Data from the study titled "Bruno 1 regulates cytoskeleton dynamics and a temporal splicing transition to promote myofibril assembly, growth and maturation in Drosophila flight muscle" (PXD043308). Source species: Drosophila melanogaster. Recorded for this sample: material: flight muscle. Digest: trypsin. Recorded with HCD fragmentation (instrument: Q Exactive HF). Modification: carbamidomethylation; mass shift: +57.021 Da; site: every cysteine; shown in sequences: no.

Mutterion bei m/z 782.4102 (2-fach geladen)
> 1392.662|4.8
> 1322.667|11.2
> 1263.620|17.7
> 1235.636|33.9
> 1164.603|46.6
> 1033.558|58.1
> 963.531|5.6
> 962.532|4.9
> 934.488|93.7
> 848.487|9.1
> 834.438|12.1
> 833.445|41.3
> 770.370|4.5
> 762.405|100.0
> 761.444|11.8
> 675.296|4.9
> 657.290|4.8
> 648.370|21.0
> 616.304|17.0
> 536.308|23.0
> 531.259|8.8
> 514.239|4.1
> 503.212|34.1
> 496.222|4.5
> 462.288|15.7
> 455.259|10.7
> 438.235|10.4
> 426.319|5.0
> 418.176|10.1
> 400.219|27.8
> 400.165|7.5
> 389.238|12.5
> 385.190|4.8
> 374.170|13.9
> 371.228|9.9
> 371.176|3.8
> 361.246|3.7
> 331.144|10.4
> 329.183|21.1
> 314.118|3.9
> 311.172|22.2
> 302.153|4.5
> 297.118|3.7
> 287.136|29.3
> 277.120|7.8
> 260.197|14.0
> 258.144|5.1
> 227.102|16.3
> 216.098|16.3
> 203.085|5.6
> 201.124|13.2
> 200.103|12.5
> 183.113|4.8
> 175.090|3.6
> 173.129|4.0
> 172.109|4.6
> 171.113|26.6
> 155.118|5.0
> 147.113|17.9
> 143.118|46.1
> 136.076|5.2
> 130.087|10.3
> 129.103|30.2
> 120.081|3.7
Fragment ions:
| m/z | ion |
|---|---|
| 147.113 | y1+ |
| 260.197 | y2+ |
| 389.238 | y3+ |
| 536.308 | y4+ |
| 762.405 | y6+ |
| 833.445 | y7+ |
| 934.488 | y8+ |
| 1033.558 | y9+ |
| 1164.603 | y10+ |
| 1235.636 | y11+ |
| 201.124 | b2+ |
| 329.183 | b3+ |
| 400.219 | b4+ |
| 531.259 | b5+ |
| 129.103 | y1-H2O+ |
| 130.087 | y1-NH3+ |
| 371.228 | y3-H2O+ |
| 183.113 | b2-H2O+ |
| 311.172 | b3-H2O+ |
| 173.129 | a2+ |
| 172.109 | internal QA-CO |
| 175.090 | internal AM-CO |
| 200.103 | internal QA |
| 203.085 | internal AM |
| 216.098 | internal SQ |
| 227.102 | internal PE |
| 277.120 | internal EF |
| 287.136 | internal SQA |
| 302.153 | internal AMV |
| 331.144 | internal QAM |
| 374.170 | internal PEF |
| 418.176 | internal SQAM |
| 503.212 | internal PEFE |
| 120.081 | F immonium |
Match: LSQAMVTAPEFELK
Posterior probability: 0.99
Alternative assignments: nothing close
Modifications: none
Formula: C70H114N16O22S
Calculated monoisotopic mass: 1562.8014 Da
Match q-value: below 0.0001
Source protein: PDZ and LIM domain protein Zasp (Zasp52, A1ZA47)
Residues: 942-955
Neutral mass: 1562.806 Da
Stretches of unproven order: L1-S2, P9-E10